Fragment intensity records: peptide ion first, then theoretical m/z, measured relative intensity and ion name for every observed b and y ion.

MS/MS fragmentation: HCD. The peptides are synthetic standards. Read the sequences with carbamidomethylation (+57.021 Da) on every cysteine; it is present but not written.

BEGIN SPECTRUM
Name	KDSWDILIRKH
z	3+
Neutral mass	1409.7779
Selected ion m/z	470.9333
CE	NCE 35
#ProductMz;abundance;ion
156.077;999;y1+
244.129;111;b2+
259.124;9;b4++
277.182;57;y4++
284.172;61;y2+
316.637;13;b5++
331.161;39;b3+
333.724;150;y5++
390.266;189;y6++
440.273;269;y3+
447.780;61;y7++
517.241;29;b4+
540.819;98;y8++
553.357;759;y4+
564.314;29;b9++
584.335;143;y9++
628.362;93;b10++
632.267;391;b5+
641.849;267;y10++
666.441;713;y5+
745.352;101;b6+
779.525;204;y6+
858.436;19;b7+
894.552;248;y7+
1080.631;18;y8+
1127.621;130;b9+
END SPECTRUM

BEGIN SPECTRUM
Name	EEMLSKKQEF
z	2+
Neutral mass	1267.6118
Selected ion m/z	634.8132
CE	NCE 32
#ProductMz;abundance;ion
166.086;591;y1+
259.092;999;b2+
390.133;338;b3+
505.771;342;y8++
551.282;375;y4+
552.274;283;b9++
570.292;194;y9++
679.377;207;y5+
766.409;890;y6+
879.493;583;y7+
1010.534;342;y8+
END SPECTRUM

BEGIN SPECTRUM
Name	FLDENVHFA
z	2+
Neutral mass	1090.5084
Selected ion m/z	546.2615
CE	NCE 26
#ProductMz;abundance;ion
237.123;43;y2+
261.160;292;b2+
374.182;223;y3+
376.187;81;b3+
416.185;6;y7++
428.203;24;b7++
472.727;44;y8++
473.251;42;y4+
501.738;13;b8++
505.229;11;b4+
587.294;76;y5+
619.272;7;b5+
716.336;119;y6+
718.341;12;b6+
831.363;999;y7+
855.400;47;b7+
944.447;169;y8+
END SPECTRUM

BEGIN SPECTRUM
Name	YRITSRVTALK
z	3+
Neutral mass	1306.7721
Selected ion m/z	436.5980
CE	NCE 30
#ProductMz;abundance;ion
147.113;439;y1+
217.132;10;b3++
260.197;57;y2+
267.655;6;b4++
320.172;32;b2+
331.234;16;y3+
389.222;67;b6++
432.282;28;y4+
433.256;11;b3+
438.269;18;y8++
438.756;17;b7++
489.280;157;b8++
494.811;55;y9++
524.799;905;b9++
531.350;18;y5+
534.303;15;b4+
581.341;999;b10++
621.336;5;b5+
1048.590;15;b9+
END SPECTRUM

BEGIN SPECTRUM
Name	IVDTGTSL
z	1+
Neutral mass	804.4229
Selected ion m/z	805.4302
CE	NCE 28
#ProductMz;abundance;ion
132.102;16;y1+
213.160;814;b2+
219.134;429;y2+
320.182;322;y3+
328.187;934;b3+
377.203;218;y4+
429.234;999;b4+
478.251;956;y5+
486.256;660;b5+
587.304;888;b6+
593.278;637;y6+
674.336;558;b7+
692.346;162;y7+
END SPECTRUM

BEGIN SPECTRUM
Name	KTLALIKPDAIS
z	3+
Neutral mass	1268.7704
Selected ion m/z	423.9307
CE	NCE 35
#ProductMz;abundance;ion
106.050;999;y1+
219.134;29;y2+
230.150;80;b2+
343.234;74;b3+
384.771;4;b7++
414.271;135;b4+
433.297;18;b8++
490.811;96;b9++
502.251;7;y5+
526.329;119;b10++
527.355;208;b5+
630.346;10;y6+
640.439;219;b6+
743.430;3;y7+
768.534;58;b7+
865.587;4;b8+
980.614;9;b9+
1051.651;19;b10+
END SPECTRUM

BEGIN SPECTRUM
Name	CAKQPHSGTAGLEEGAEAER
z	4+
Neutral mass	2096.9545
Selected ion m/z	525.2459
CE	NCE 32
#ProductMz;abundance;ion
175.119;140;y1+
232.075;97;b2+
288.143;40;y5++
304.162;118;y2+
316.654;24;y6++
361.674;40;b6++
375.199;459;y3+
484.224;104;b9++
488.229;137;b4+
502.238;41;y9++
504.241;624;y4+
505.234;119;y15+++
519.743;117;b10++
530.749;40;y10++
548.254;999;b11++
575.278;253;y5+
580.271;61;y17+++
604.796;639;b12++
632.300;825;y6+
669.317;638;b13++
722.340;86;b6+
761.342;351;y7+
762.349;293;b15++
862.389;42;b17++
END SPECTRUM

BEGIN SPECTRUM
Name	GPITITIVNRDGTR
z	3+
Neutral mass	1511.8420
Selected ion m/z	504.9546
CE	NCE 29
#ProductMz;abundance;ion
155.081;369;b2+
175.119;107;y1+
268.166;62;b3+
333.188;78;y3+
369.213;34;b4+
409.217;11;y7++
465.759;50;y8++
516.283;325;y9++
572.825;314;y10++
590.838;92;b11++
623.349;999;y11++
679.891;412;y12++
END SPECTRUM

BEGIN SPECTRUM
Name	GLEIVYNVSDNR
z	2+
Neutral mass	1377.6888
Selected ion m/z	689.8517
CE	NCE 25
#ProductMz;abundance;ion
171.113;217;b2+
175.119;14;y1+
289.162;90;y2+
300.155;460;b3+
404.189;54;y3+
413.239;321;b4+
434.201;18;y7++
483.736;12;y8++
491.221;236;y4+
512.308;186;b5+
540.278;20;y9++
590.289;130;y5+
604.799;22;y10++
675.371;39;b6+
704.332;315;y6+
789.414;17;b7+
867.396;999;y7+
888.483;40;b8+
966.464;665;y8+
975.515;9;b9+
1079.548;243;y9+
1208.591;63;y10+
END SPECTRUM

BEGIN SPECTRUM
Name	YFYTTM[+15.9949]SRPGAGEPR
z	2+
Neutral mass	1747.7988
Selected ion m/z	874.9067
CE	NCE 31
#ProductMz;abundance;ion
175.119;127;y1+
272.172;999;y2+
311.139;101;b2+
420.228;47;y8++
474.202;50;b3+
683.347;202;y7+
1066.466;39;b8+
1477.642;222;b13+
END SPECTRUM

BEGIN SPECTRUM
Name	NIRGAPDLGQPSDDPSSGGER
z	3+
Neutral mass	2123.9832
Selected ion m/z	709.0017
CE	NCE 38
#ProductMz;abundance;ion
175.119;84;y1+
228.134;22;b2+
256.651;3;b5++
304.162;8;y2+
305.177;10;b6++
345.164;33;y7++
361.183;15;y3+
362.690;29;b7++
384.235;54;b3+
402.678;4;y8++
418.204;46;y4+
419.233;30;b8++
441.257;15;b4+
447.743;23;b9++
505.237;55;y5+
511.773;5;b10++
512.294;125;b5+
552.234;75;y11++
592.269;63;y6+
609.347;6;b6+
689.321;999;y7+
724.374;656;b7+
804.348;90;y8+
837.458;71;b8+
894.479;137;b9+
919.375;55;y9+
1006.407;102;y10+
1022.538;123;b10+
1103.460;201;y11+
1288.540;4;y13+
END SPECTRUM

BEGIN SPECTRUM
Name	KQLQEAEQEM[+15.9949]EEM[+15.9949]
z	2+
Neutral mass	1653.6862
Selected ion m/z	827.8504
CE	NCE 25
#ProductMz;abundance;ion
166.053;999;y1+
257.161;72;b2+
295.096;564;y2+
370.245;289;b3+
424.138;281;y3+
498.303;327;b4+
542.767;63;b9++
571.174;466;y4+
616.285;216;b10++
627.346;546;b5+
680.806;392;b11++
698.383;603;b6+
700.216;350;y5+
745.327;958;b12++
827.426;923;b7+
955.484;572;b8+
957.318;234;y7+
1028.355;246;y8+
1084.527;507;b9+
1157.397;157;y9+
1231.562;345;b10+
1285.456;84;y10+
1360.605;263;b11+
1398.540;39;y11+
1489.647;108;b12+
END SPECTRUM

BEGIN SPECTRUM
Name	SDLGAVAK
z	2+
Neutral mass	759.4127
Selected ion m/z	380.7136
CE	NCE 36
#ProductMz;abundance;ion
147.113;492;y1+
203.066;432;b2+
218.150;999;y2+
317.218;278;y3+
373.172;9;b4+
388.255;144;y4+
445.277;679;y5+
558.361;258;y6+
673.388;46;y7+
END SPECTRUM

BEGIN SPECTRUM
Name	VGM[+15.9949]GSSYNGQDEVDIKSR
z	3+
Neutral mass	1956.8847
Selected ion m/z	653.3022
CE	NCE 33
#ProductMz;abundance;ion
157.097;198;b2+
175.119;140;y1+
252.169;176;y4++
262.151;471;y2+
304.133;170;b3+
309.682;125;y5++
359.216;185;y6++
390.246;549;y3+
423.738;84;y7++
481.251;126;y8++
503.330;702;y4+
535.218;34;b6+
545.280;33;y9++
573.791;321;y10++
618.357;999;y5+
630.813;454;y11++
698.281;28;b7+
712.344;325;y12++
717.425;536;y6+
755.860;365;y13++
799.376;206;y14++
827.887;615;y15++
846.468;501;y7+
901.405;73;y16++
929.915;169;y17++
961.495;887;y8+
1089.553;152;y9+
1146.575;453;y10+
1260.618;247;y11+
1423.681;34;y12+
END SPECTRUM